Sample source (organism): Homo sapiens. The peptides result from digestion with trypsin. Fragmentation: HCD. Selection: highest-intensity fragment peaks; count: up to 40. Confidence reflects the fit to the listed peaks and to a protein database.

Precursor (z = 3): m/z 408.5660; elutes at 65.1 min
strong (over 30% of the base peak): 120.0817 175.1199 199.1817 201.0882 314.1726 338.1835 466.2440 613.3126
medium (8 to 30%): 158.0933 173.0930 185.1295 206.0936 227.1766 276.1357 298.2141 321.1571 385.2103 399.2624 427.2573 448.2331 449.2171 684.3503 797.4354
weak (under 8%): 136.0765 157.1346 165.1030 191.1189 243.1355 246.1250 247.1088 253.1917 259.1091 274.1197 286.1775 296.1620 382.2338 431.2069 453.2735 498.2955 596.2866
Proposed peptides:
- LIAEIAFQYR, 99%
PTMs: none; Chemical formula: C58H90N14O15; Calculated mass: 1222.6710 Da; Protein's organism: Homo sapiens; Order not fixed by the main ion series: none
Peak labels: 120.0817 (immonium F), 136.0765 (immonium Y), 157.1346 (int IA-CO), 158.0933 (y1-NH3), 173.0930 (int AE-CO), 175.1199 (y1), 185.1295 (int IA), 199.1817 (a2), 201.0882 (int AE), 227.1766 (b2), 243.1355 (int EI), 276.1357 (int FQ), 296.1620 (int IAE-H2O), 298.2141 (b3), 314.1726 (int IAE), 321.1571 (y2-NH3), 338.1835 (y2), 385.2103 (int AEIA), 399.2624 (a4), 427.2573 (b4), 448.2331 (y3-H2O), 449.2171 (y3-NH3), 466.2440 (y3), 596.2866 (y4-NH3), 613.3126 (y4), 684.3503 (y5), 797.4354 (y6)